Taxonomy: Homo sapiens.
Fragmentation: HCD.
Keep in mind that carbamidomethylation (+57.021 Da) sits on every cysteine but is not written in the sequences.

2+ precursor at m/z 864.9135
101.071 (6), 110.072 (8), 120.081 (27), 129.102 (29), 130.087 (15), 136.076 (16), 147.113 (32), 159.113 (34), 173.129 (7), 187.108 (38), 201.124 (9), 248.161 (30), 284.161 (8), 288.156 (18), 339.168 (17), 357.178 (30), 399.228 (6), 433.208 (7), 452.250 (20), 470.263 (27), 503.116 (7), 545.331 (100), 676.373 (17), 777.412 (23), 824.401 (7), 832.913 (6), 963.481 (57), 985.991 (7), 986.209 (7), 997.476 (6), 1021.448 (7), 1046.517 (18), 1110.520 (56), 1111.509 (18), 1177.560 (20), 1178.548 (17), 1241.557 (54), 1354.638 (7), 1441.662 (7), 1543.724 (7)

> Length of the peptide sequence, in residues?
It contains 16 residues.

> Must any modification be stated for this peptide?
Modified: yes (oxidation on M7).

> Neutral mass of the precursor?
1727.812 Da [(m/z − 1.00728) × 2].

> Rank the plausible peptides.
SVTSLMM[Oxidation]GETMPSITK
Assignment confidence: 99%
Runners-up: n/a

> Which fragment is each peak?
mz,ion
129.102,y1-H2O
130.087,y1-NH3
147.113,y1
159.113,a2
173.129,internal VT-CO
187.108,b2
201.124,internal VT
248.161,y2
288.156,b3
357.178,b4-H2O
433.208,internal TSLM
470.263,b5-H2O
545.331,y5
676.373,y6
777.412,y7
832.913,prec-CH4SO^2
963.481,y9
1046.517,y10-CH4SO
1110.520,y10
1177.560,y11-CH4SO
1241.557,y11
1354.638,y12
1441.662,y13

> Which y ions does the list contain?
y1, y2, y5, y6, y7, y9, y10, y11, y12 and y13.

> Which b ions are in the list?
b2 and b3.

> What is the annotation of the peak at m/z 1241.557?
m/z: 1241.557 | Ion: y11 | Description: the last 11 residues (MMGETMPSITK), charge 1+